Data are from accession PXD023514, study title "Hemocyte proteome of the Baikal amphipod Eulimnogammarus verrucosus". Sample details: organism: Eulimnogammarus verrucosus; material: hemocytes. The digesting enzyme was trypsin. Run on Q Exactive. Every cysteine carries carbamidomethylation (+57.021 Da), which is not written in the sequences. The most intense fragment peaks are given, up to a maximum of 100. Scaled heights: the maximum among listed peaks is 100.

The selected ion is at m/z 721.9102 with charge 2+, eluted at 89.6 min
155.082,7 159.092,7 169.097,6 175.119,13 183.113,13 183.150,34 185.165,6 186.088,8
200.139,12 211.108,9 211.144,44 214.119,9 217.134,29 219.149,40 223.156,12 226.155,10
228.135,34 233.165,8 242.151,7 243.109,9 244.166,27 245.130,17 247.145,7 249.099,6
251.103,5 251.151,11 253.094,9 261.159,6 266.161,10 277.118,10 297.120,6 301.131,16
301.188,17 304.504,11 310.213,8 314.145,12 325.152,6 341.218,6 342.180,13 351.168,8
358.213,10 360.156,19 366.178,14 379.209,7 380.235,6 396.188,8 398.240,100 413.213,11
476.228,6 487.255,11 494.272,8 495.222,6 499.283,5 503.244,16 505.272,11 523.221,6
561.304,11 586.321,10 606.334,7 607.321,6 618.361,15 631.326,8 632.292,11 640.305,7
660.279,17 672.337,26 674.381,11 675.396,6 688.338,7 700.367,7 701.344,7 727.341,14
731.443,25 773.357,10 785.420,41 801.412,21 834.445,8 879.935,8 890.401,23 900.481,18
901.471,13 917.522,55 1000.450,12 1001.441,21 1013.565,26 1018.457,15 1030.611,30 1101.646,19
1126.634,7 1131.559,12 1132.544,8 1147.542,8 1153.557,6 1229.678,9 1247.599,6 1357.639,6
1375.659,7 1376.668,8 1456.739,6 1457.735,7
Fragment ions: 175.119 [y1 +R]; 505.272 [y5]; 618.361 [y6 +L]; 731.443 [y7 +L]; 917.522 [y8 +W]; 1030.611 [y9 +I]; 1101.646 [y10 +A]; 1229.678 [y11 +Q]; 214.119 [b2 +VN]; 342.180 [b3 +Q]; 413.213 [b4 +A]; 487.255 [y5-H2O]; 900.481 [y8-NH3]; 1013.565 [y9-NH3]; 325.152 [b3-NH3]; 396.188 [b4-NH3]; 314.145 [internal NQA]; 159.092 [imm. W]
Call: VNQAIWLLTTGAR
Match probability: 99%
PTMs: none | Calculated monoisotopic mass: 1441.8041 Da | Share of listed intensity explained: 22% | Backbone bonds with an ion: 8 of 12 | Precursor neutral mass: 1441.806 Da